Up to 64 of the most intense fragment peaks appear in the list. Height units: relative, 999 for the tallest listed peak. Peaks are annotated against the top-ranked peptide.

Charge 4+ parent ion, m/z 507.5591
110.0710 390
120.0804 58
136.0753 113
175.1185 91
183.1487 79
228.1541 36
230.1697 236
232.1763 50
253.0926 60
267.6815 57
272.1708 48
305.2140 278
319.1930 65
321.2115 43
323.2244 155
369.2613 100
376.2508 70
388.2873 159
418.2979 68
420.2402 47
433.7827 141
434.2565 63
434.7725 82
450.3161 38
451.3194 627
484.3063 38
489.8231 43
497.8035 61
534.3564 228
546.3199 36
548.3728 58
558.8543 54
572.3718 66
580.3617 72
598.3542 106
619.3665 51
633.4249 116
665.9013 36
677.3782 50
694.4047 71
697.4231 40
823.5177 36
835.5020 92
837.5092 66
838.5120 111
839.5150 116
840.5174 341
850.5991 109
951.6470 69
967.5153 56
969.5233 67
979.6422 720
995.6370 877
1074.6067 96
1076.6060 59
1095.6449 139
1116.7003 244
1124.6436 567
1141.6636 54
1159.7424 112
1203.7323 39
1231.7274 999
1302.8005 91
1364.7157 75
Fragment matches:
imm(H) 110.0710
whole tag 305.2140
b1^2 369.2613
y1 451.3194
y2-CH4SO 534.3564
b4^2 558.8543
y2 598.3542
y3-CH4SO 633.4249
b6^2 665.9013
y3 697.4231
b2 850.5991
a3 951.6470
b3 979.6422
b4 1116.7003
a5 1203.7323
b5 1231.7274
First choice: (+304.21)-K(+304.21)IEHDVVM(+15.99)K(+304.21)
Assignment confidence: 0.99
Molecular formula: C72[13C]21H158N16[15N]6O24S
Calculated monoisotopic mass: 2026.2067 Da
Precursor error: +0.3 ppm
Explained intensity: 44%
Bonds covered: 8 of 8
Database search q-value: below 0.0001
Protein match: Leydig cell tumor 10 kDa protein homolog (D8Ertd738e, Q8R1F0)
Protein positions: 57-65
Species: Mus musculus
Precursor neutral mass: 2026.207 Da
Order not shown by the fragments: none

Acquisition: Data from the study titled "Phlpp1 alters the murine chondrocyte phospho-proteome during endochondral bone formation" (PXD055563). The sample derives from Mus musculus. Experimental condition: material: chondrocytes; extract: total protein (unenriched); fraction: 09. The proteins underwent trypsin digestion. Spectra from Orbitrap Fusion Lumos.